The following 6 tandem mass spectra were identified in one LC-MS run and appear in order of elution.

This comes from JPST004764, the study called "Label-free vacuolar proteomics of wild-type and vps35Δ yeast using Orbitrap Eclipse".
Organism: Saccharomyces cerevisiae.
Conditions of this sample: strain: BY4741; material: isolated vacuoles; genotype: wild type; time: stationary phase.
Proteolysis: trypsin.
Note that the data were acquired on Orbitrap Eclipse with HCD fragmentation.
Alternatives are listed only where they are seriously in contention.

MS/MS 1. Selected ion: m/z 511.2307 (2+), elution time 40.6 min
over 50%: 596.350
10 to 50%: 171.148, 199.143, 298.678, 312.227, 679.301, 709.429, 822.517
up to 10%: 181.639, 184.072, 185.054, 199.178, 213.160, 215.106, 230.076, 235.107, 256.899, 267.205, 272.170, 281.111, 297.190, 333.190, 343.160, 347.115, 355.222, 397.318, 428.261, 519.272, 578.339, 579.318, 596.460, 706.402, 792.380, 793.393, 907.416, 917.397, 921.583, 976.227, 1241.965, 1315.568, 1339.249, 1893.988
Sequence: NDIC(+57.02)WWK
Match probability: 90%
Fragment assignments: 230.08 b_2; 333.19 y_2; 343.16 b_3; 519.27 y_3; 679.30 y_4; 792.38 y_5; 907.42 y_6

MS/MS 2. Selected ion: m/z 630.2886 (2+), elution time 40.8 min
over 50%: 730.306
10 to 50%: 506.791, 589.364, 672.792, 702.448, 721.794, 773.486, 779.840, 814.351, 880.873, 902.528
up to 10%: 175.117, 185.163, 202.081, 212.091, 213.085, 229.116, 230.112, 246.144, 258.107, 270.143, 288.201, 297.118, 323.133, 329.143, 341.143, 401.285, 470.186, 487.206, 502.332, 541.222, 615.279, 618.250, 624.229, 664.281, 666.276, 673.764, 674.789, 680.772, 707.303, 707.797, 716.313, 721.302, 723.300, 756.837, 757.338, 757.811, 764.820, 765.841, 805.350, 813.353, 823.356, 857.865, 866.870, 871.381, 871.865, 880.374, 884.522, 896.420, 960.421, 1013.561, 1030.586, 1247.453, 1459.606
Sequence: GEIFDM(+15.99)AFTGR
Match probability: 90%
Fragment assignments: 175.12 y_1; 813.35 y_7; 896.42 y_8-CH4SO; 960.42 y_8

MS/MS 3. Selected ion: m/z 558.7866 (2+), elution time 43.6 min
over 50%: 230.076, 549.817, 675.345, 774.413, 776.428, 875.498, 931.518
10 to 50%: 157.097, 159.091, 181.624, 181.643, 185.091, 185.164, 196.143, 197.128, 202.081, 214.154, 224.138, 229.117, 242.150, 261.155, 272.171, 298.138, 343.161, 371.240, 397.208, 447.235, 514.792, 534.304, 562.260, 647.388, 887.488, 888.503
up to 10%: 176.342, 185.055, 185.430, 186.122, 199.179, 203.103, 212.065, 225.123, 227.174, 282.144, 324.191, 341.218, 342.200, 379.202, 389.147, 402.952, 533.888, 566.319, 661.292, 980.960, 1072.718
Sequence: DNLVIDWNK
Match probability: 99%
Fragment assignments: 159.09 W immonium; 202.08 a_2; 212.07 b_2-H2O; 230.08 b_2; 261.16 y_2; 343.16 b_3; 447.24 y_3; 562.26 y_4; 675.35 y_5; 774.41 y_6

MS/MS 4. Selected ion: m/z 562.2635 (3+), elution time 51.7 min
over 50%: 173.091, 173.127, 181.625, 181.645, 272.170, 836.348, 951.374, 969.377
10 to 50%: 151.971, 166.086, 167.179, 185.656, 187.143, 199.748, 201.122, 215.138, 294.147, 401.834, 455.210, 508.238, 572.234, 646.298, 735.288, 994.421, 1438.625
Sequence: SLIDSGYLTYYDM(+15.99)K
Match probability: 90%
Fragment assignments: 173.13 a_2; 201.12 b_2; 294.15 y_2; 508.24 y_4-CH4SO; 572.23 y_4; 836.35 y_6

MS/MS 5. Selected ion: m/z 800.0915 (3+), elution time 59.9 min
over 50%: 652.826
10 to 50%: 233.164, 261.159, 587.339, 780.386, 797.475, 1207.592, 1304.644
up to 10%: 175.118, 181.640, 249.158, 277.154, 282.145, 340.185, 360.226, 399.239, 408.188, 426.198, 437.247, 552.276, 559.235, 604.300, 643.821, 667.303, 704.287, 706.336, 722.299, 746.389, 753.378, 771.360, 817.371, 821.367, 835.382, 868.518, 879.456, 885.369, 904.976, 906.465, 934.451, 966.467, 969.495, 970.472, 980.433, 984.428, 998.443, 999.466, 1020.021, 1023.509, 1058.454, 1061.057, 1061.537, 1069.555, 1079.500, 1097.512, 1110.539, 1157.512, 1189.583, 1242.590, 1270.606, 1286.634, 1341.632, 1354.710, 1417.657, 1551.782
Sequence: FIVTEGIFHNSGDLAPLPELTK
Match probability: 90%
Fragment assignments: 233.16 a_2; 261.16 b_2; 340.19 LPE internal; 360.23 b_3; 399.24 y_7^2+; 587.34 y_5; 746.39 y_14^2+; 797.48 y_7; 904.98 y_17^2+; 906.47 b_17^2+; 969.50 y_18^2+; 1020.02 y_19^2+; 1069.56 y_20^2+; 1354.71 y_13; 1417.66 b_13
Probable second peptide in the scan: YLDGSGELYVPPSGSVIDDYVR/3 at m/z 801.06, with 175.12 y_1; 277.15 b_2; 437.25 y_3; 552.28 y_4; 667.30 y_5; 722.30 b_7; 780.39 y_6; 835.38 b_8; 879.46 y_7; 998.44 b_9; 1023.51 y_9; 1097.51 b_10; 1110.54 y_10; 1207.59 y_11; 1304.64 y_12

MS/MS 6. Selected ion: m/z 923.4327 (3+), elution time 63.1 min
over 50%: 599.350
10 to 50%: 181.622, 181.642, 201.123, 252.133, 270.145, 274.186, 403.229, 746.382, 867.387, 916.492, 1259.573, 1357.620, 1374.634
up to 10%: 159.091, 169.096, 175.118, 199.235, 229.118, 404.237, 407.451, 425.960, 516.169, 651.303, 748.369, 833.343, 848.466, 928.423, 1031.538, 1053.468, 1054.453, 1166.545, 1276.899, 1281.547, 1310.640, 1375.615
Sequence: DIPATFFSSEWIDNDNGLM(+15.99)PVEVR
Match probability: 90%
Fragment assignments: 159.09 W immonium; 169.10 PA internal; 175.12 y_1; 201.12 a_2; 229.12 b_2; 252.13 PAT-H2O internal; 270.15 PAT internal; 274.19 y_2; 403.23 y_3; 599.35 y_5; 746.38 y_6; 916.49 y_8; 1053.47 y_18-H2O^2+; 1374.63 y_12